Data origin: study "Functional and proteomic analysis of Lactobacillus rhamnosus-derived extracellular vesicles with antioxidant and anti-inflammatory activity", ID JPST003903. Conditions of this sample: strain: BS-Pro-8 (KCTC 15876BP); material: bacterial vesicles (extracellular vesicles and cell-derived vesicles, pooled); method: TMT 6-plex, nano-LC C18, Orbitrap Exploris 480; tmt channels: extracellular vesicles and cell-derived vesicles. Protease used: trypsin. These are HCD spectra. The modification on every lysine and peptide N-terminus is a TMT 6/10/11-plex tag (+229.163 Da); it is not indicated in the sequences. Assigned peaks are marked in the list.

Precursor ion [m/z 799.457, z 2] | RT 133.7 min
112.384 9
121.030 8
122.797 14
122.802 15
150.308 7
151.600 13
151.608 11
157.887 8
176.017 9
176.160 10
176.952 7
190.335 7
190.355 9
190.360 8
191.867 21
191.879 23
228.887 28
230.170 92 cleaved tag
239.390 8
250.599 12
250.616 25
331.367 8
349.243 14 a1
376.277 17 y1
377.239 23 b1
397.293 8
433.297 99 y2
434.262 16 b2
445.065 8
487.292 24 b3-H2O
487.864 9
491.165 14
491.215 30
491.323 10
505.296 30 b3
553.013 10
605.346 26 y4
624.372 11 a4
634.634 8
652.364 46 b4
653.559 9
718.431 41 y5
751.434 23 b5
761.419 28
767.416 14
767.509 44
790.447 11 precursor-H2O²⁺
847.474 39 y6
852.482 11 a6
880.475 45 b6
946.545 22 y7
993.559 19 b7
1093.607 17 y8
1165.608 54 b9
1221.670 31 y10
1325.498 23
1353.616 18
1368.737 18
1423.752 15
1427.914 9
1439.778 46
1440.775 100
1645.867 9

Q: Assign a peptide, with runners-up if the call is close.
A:
1) FGAFVELGDGK, probability 0.99

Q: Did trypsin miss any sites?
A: None.

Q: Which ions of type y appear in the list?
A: y1, y2, y4, y5, y6, y7, y8 and y10.

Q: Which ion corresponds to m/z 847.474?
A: Peak at m/z 847.474, assigned y6: the last 6 residues (ELGDGK), charge 1+.

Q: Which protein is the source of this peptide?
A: RNA-binding protein (BWR10_12105, A0AAX0K086), residues 19 to 29 (not unique: other genes encoding it, 2).